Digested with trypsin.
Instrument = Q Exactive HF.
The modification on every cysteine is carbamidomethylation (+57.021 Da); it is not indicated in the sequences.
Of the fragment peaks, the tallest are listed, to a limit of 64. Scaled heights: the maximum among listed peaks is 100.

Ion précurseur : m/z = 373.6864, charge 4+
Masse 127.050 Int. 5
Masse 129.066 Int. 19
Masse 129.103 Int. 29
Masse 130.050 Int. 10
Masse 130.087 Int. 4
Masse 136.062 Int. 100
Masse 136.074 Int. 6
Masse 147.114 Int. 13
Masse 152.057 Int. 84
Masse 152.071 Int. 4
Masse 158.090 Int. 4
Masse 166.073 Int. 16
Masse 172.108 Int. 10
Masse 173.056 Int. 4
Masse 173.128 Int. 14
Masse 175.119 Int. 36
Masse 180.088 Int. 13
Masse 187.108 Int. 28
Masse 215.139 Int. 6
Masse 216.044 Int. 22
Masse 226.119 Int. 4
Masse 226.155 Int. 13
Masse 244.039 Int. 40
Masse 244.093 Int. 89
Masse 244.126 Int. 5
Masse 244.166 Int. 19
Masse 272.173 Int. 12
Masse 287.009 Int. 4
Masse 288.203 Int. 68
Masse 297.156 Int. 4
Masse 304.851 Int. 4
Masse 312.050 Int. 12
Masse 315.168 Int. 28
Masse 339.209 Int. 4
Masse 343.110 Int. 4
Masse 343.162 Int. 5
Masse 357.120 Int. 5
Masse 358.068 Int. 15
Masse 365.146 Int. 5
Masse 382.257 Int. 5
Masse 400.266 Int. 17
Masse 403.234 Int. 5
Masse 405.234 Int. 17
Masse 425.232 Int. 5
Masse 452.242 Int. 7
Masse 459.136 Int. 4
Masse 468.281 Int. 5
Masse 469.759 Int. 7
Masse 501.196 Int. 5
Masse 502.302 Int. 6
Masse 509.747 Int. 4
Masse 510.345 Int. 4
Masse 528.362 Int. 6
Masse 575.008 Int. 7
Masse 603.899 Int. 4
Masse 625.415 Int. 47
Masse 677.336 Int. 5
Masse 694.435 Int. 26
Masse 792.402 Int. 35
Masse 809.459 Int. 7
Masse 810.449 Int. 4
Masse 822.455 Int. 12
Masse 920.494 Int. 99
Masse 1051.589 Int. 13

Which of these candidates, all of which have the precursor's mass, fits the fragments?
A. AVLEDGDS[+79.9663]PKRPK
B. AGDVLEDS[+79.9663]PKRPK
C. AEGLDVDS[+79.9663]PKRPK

Answer: B
Matched b and y ions by option: 6 for A, 8 for B and 6 for C.

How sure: 99%
What each peak is:
- y1, 147.114
- y2, 244.166
- y3, 400.266
- y4, 528.362
- y5, 625.415
- b2, 129.066
- b3, 244.093
- b4, 343.162
- y1-H2O, 129.103
- y1-NH3, 130.087
- y2-H2O, 226.155
- y3-H2O, 382.257
- y6-H3PO4, 694.435
- y7-H3PO4, 809.459
- y7-H3PO4^2, 405.234
- y8-H3PO4^2, 469.759
- y9-H3PO4, 1051.589
- a4, 315.168